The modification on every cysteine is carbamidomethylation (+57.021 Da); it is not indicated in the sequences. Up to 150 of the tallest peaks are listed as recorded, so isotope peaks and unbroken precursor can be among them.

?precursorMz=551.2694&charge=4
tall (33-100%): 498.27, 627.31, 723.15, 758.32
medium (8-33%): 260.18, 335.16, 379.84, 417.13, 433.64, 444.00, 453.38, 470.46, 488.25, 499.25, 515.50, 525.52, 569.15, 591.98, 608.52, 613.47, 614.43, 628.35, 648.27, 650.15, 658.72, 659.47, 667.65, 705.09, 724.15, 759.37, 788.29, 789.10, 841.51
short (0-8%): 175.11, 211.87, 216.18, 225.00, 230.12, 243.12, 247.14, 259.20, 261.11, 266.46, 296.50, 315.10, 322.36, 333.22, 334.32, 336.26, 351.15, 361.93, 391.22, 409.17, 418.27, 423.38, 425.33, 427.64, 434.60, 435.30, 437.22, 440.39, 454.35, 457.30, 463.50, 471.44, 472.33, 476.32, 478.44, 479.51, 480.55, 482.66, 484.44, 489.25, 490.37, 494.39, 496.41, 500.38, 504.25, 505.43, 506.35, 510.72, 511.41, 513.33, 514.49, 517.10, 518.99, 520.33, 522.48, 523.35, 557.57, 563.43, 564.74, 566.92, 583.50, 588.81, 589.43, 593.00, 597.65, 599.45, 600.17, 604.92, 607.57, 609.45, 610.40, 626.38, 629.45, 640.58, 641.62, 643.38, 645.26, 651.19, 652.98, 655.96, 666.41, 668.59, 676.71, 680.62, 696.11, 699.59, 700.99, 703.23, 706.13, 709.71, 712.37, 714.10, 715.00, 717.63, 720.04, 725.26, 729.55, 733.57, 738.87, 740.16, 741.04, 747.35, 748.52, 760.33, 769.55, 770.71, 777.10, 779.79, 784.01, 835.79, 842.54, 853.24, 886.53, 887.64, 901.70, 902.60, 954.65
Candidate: SKIQKLESDVSTQMEYCR - very strong, 99%
Modifications: only the fixed ones; Elemental formula: C91H152N26O33S2; Calculated monoisotopic mass: 2201.0457 Da; Error: +1.3 ppm; Explained intensity: 42%; Bonds covered: 10 of 17; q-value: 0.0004; Measured neutral mass: 2201.048 Da
Fragment ions: y1 175.11; b2 216.18; y2 335.16; y5^2 379.84; y6^2 444.00; b4 457.30; y3 498.27; y3 M+1 499.25; b9^2 515.50; b15^3 569.15; b11^2 608.52; y4 627.31; y4 M+1 628.35; b12^2 658.72; b13^2 723.15; y5 758.32; y5 M+1 759.37; b14^2 788.29

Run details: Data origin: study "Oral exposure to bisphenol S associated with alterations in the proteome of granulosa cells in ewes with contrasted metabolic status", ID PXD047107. The sample originates from Ovis aries. Recorded for this sample: strain: Ile-de-France; material: granulosa cells from preovulatory follicles; fraction: gel band 1. For digestion, trypsin was used. For these measurements the instrument was LTQ Orbitrap Velos. MS2 resolution: low (0.5 m/z tolerance).